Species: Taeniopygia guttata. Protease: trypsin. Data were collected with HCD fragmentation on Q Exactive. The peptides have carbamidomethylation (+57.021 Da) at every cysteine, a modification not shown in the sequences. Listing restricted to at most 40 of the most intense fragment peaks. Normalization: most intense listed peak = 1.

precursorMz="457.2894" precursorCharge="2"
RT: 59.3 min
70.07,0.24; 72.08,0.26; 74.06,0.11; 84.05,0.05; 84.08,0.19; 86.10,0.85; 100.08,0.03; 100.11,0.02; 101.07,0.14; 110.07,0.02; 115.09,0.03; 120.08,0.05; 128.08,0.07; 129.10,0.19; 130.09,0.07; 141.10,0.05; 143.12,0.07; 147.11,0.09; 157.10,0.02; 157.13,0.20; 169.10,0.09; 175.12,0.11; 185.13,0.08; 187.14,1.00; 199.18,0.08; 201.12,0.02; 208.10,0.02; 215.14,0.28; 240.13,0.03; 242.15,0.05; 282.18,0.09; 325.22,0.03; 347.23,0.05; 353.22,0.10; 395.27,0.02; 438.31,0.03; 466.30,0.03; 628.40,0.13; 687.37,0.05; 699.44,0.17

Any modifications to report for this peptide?
No.

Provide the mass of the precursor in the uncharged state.
With 1.00728 as the proton mass, (m/z − 1.00728) × 2 = 912.564 Da.

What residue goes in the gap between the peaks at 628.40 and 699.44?
The match is alanine (A): gap 71.04, residue mass 71.04.

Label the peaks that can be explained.
y1 +K: 147.11
y3 +IS: 347.23
y6 +PAL: 628.40
y7 +A: 699.44
b2 +TI: 215.14
y1-H2O: 129.10
y1-NH3: 130.09
a1: 74.06
a2: 187.14
internal AP-CO: 141.10
internal IA-CO: 157.13
internal AP: 169.10
internal IA: 185.13
internal IS: 201.12
internal APA: 240.13
internal IAP: 282.18
internal IAPA: 353.22
immonium P: 70.07
immonium K-NH3: 84.08
immonium L/I: 86.10

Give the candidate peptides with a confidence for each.
TIAPALISK - 99%

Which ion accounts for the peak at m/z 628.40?
You are looking at y6 at m/z 628.40, which corresponds to the last 6 residues (PALISK), charge 1+.

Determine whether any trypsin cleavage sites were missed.
It has none.

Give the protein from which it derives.
phosphopyruvate hydratase (ENO1, H0Z098), residues 121 to 129.